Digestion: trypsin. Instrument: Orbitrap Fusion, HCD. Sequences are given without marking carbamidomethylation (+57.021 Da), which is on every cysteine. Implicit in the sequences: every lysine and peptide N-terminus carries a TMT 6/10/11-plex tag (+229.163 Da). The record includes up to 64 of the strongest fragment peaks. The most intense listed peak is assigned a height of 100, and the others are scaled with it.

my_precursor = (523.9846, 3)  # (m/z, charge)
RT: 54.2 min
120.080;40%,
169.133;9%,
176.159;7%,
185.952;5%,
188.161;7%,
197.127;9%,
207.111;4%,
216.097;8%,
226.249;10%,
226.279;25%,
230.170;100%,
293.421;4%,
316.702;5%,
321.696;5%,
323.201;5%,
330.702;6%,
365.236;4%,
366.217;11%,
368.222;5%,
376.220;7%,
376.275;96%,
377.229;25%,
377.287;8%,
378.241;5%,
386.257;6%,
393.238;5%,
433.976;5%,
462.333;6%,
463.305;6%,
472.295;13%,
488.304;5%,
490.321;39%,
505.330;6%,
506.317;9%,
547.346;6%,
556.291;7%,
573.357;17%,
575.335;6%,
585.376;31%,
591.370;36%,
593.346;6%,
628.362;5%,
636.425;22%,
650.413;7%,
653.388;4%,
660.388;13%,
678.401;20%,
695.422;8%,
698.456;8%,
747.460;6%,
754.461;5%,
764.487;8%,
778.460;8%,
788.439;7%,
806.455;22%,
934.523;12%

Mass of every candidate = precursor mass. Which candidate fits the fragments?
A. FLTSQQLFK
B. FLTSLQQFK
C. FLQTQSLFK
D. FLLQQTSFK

Candidate A: FLTSQQLFK.

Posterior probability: 99%
Assignments:
F immonium: 120.080
int(SQ): 216.097
tag ion: 230.170
y1+: 376.275
b2+: 490.321
y2-H2O+: 505.330
y2-NH3+: 506.317
b3-H2O+: 573.357
b3+: 591.370
y3+: 636.425
b4-H2O+: 660.388
b4+: 678.401
y4-NH3+: 747.460
y4+: 764.487
a5+: 778.460
b5+: 806.455
b6+: 934.523